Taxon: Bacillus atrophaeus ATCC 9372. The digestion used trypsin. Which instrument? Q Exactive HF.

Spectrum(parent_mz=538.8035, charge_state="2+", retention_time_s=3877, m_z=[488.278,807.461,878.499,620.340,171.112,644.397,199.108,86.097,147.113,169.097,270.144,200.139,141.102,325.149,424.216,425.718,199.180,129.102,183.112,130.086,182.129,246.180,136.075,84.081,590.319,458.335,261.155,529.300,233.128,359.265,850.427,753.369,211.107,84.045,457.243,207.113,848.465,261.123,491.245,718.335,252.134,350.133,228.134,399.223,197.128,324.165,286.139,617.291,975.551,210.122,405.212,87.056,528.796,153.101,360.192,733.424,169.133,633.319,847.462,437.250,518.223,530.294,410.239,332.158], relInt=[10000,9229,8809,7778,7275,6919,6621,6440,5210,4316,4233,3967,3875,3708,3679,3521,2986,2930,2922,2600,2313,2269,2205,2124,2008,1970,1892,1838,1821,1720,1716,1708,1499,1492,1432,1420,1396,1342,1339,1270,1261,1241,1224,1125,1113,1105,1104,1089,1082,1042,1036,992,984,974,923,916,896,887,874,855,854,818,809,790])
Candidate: TPAYGEVLVK
Posterior probability: 99%
Alternatives: none found
Chemical formula: C50H81N11O15; Calculated mass: 1075.5914 Da; Precursor mass error: +1.0 ppm; Intensity explained: 61%; Bonds covered: 8 of 9; From protein: Oxidoreductase (BATR1942_07305, A0ABN3Z8R7); Taxon: Bacillus atrophaeus; Order not fixed by the main ion series: G5-E6
Peak labels:
147.113: y1 +K
246.180: y2 +V
359.265: y3 +L
458.335: y4 +V
644.397: y6 +GE
807.461: y7 +Y
878.499: y8 +A
975.551: y9 +P
488.278: y9^2+
199.108: b2 +TP
270.144: b3 +A
718.335: b7
129.102: y1-H2O
130.086: y1-NH3
252.134: b3-H2O
171.112: a2
530.294: parent-NH3^2+
141.102: internal PA-CO
169.097: internal PA
286.139: internal GEV
332.158: internal PAY
350.133: internal YGE
399.223: internal GEVL
518.223: internal PAYGE
617.291: internal PAYGEV
84.045: imm(E-H2O)
84.081: imm(K-NH3)
86.097: imm(L/I)
136.075: imm(Y)